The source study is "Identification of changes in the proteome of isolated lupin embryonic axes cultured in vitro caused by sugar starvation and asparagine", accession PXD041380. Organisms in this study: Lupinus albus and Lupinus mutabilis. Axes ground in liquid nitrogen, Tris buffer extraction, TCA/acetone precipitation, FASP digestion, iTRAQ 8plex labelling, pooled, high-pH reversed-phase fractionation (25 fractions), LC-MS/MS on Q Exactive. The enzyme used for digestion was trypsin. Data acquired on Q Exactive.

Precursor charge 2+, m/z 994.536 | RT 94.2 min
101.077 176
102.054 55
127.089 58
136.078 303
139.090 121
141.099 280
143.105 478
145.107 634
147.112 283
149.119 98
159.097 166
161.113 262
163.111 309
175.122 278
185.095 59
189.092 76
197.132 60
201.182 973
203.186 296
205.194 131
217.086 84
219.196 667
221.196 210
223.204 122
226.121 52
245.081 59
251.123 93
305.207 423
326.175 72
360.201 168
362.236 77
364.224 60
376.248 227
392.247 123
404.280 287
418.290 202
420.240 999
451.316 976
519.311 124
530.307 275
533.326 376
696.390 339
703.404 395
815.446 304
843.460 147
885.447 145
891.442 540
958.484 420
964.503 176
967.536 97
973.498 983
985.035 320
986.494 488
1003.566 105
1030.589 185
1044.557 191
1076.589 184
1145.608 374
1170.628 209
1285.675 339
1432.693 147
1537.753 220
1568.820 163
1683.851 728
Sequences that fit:
* [iTRAQ8plex]-DIYFDLVDHDK[iTRAQ8plex] | very strong
PTMs: an iTRAQ 8-plex tag on the N-terminus and an iTRAQ 8-plex tag on K11
Elemental formula: C77[13C]14H138N20[15N]2O27
Explained intensity: 31%
Precursor neutral mass: 1987.057 Da
Interpreted peaks:
136.08 Y immonium
392.25 a1
420.24 b1
451.32 y1
533.33 b2
696.39 b3
703.40 y3
843.46 b4
958.48 b5
1030.59 y6
1145.61 y7
1170.63 b7
1285.68 b8
1537.75 b10
1568.82 y10